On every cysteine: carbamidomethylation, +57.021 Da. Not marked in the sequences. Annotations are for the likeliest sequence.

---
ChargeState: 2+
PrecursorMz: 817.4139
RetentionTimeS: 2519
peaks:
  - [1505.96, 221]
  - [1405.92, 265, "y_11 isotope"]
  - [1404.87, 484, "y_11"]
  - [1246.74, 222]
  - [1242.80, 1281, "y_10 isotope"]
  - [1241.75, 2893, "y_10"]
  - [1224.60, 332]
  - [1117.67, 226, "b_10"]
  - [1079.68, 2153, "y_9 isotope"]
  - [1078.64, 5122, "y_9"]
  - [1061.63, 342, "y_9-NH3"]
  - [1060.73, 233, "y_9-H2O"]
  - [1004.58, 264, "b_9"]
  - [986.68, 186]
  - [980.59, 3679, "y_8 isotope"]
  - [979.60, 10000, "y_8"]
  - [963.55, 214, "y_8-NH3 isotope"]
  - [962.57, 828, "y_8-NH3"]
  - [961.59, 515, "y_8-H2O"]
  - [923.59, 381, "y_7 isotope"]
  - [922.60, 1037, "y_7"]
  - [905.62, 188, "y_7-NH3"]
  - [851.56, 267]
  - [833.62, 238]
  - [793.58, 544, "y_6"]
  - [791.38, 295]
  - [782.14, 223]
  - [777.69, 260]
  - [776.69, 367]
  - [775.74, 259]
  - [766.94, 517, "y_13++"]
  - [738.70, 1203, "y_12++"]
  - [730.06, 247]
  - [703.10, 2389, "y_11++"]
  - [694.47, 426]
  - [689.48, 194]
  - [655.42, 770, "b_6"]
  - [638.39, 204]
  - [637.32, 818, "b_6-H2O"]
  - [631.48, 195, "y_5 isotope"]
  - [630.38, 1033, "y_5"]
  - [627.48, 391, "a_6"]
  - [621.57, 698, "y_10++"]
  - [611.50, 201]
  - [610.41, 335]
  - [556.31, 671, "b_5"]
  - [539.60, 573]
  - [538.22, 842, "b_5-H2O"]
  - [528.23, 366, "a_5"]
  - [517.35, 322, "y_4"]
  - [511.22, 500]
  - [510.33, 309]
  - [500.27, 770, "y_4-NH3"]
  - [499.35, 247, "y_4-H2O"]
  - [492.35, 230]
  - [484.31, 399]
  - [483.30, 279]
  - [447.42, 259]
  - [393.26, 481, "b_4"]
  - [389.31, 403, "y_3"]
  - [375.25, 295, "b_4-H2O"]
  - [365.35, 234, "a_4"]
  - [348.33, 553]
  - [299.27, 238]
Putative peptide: TGAYYVGEYLQNKK (confidence 99%)
Chemical formula: C75H112N18O23
Calculated mass: 1632.8148 Da
Precursor error: -0.9 ppm
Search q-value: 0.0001
Protein: Radial spoke head 1 homolog (RSPH1, A0A8V0Y3Q6)
Location: 71-84
Order not fixed by the main ion series: N12-K14

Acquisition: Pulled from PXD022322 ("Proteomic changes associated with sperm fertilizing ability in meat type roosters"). Sample organism: Gallus gallus. Digestion was done with trypsin. Measured on LTQ Orbitrap Velos. Expect fragment mass errors of up to 0.5 m/z.